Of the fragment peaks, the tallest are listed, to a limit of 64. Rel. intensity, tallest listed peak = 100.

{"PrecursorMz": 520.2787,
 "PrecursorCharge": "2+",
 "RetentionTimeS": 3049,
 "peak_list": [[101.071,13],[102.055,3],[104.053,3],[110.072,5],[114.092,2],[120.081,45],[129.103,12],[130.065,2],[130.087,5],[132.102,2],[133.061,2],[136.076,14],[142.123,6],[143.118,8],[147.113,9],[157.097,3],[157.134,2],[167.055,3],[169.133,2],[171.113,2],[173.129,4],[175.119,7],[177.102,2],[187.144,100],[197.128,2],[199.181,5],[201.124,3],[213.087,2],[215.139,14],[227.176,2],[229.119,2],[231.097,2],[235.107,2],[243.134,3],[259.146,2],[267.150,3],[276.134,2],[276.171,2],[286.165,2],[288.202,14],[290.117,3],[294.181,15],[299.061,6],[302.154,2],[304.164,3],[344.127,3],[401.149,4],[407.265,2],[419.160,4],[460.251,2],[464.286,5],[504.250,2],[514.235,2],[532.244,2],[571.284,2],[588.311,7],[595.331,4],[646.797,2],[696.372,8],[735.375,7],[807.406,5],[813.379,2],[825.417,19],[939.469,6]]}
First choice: TIETMGIFK
Match confidence: 0.99
Competing matches: none
Mods: none | Molecular formula: C47H78N10O14S | Precursor error: +0.8 ppm | Matched intensity: 64% | Bond coverage: 7 of 8 | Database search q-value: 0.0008 | Observed mass: 1038.543 Da
What each peak is: 187.144 (a2); 120.081 (imm(F)); 825.417 (y7); 294.181 (y2); 215.139 (b2); 129.103 (y1-H2O); 147.113 (y1); 143.118 (internal-GI-CO); 696.372 (y6); 807.406 (y7-H2O); 130.087 (y1-NH3); 464.286 (y4); 419.160 (internal-ETMG); 595.331 (y5); 290.117 (internal-TMG); 102.055 (imm(E)); 104.053 (imm(M)); 243.134 (internal-IE); 171.113 (internal-GI); 276.171 (y2-H2O); 407.265 (y3); 213.087 (internal-ET-H2O); 302.154 (internal-MGI); 197.128 (b2-H2O); 231.097 (internal-ET)

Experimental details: Digestion of the proteins employed trypsin. Instrument = Q Exactive HF; fragmentation = HCD.